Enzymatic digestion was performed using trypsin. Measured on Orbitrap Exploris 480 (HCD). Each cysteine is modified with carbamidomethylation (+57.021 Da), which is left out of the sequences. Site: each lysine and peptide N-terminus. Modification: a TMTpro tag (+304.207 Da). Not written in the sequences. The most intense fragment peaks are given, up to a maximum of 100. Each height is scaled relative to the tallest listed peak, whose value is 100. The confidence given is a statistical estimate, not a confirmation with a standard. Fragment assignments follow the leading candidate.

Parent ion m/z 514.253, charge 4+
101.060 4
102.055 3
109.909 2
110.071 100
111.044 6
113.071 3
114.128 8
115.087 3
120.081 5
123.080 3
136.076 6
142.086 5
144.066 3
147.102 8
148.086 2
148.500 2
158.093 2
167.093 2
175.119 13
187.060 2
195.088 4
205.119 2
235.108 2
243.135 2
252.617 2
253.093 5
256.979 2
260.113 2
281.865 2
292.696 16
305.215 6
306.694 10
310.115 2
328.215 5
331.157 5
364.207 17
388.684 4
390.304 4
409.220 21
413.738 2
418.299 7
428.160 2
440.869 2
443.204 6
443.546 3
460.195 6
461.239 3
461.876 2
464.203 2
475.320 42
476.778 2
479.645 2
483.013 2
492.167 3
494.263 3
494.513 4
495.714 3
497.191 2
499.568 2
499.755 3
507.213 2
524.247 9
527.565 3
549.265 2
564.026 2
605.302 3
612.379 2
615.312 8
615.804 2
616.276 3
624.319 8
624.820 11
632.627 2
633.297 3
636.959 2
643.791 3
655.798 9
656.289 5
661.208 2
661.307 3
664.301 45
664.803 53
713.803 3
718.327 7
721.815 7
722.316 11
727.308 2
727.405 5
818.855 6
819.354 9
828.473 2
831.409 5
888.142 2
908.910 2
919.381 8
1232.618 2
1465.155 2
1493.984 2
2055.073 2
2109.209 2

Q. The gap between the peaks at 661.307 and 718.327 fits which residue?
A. gap=57.020; residue=glycine (G); residue mass=57.021

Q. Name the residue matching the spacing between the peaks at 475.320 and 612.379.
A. For a gap of 137.059, the match is histidine (H), with residue mass 137.059.

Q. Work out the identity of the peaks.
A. 110.071 Imm-H, 136.076 Imm-Y, 158.093 y1-17, 167.093 int GH-28, 175.119 y1, 195.088 int GH, 235.108 int AY, 253.093 int HD, 305.215 cleaved tag, 306.694 b3^2, 310.115 int GHD, 331.157 y5^2, 364.207 b4^2, 390.304 a1, 409.220 y3, 418.299 b1, 443.204 y10^3, 475.320 b2, 494.263 y8^2, 497.191 int PY[+79.9663]R, 524.247 y4, 549.265 b11^3, 612.379 b3, 661.307 y5, 664.301 y10^2, 664.803 y10^2 13C, 718.327 y6, 721.815 y11^2, 722.316 y11^2 13C, 727.405 b4, 818.855 y13^2, 819.354 y13^2 13C, 831.409 y7

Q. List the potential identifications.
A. LGHDPY[+79.9663]RLGHDAYR [near certain]

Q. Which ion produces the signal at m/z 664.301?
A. For m/z 664.301, the assignment is y10^2: the last 10 residues (PYRLGHDAYR), charge 2+.